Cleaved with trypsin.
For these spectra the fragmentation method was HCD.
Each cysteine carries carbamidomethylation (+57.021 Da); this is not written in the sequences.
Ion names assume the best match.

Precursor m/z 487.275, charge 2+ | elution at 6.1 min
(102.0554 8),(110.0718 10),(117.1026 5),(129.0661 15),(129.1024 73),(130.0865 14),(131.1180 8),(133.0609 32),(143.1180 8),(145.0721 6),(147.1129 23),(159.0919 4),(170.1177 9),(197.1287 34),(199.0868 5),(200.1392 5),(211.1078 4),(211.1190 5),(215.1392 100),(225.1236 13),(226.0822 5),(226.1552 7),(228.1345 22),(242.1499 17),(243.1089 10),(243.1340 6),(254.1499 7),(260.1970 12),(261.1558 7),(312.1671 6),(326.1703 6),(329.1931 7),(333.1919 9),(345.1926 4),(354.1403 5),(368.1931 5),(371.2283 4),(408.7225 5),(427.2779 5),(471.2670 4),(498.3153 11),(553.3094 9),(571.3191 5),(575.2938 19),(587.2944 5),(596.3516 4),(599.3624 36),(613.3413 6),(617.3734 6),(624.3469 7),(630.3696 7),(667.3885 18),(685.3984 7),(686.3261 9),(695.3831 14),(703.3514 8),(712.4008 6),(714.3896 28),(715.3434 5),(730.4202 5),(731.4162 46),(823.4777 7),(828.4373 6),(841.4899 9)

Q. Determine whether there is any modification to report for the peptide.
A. No, none to report.

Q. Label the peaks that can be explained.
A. 133.0609 (y1 +N), 261.1558 (y2 +K), 630.3696 (y6), 731.4162 (y7 +T), 243.1340 (b2 +EI), 571.3191 (b5 +TAR), 841.4899 (b8 +AAK), 613.3413 (y6-NH3), 714.3896 (y7-NH3), 225.1236 (b2-H2O), 326.1703 (b3-H2O), 553.3094 (b5-H2O), 624.3469 (b6-H2O), 695.3831 (b7-H2O), 823.4777 (b8-H2O), 102.0554 (a1), 215.1392 (a2), 329.1931 (int. TAR), 427.2779 (int. RAAK)

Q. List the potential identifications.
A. EITARAAKN
P(correct): 99%

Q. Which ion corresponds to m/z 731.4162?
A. Ion: y7. m/z: 731.4162. Corresponds to the last 7 residues (TARAAKN), charge 1+.

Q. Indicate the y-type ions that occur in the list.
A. y1, y2, y6 and y7.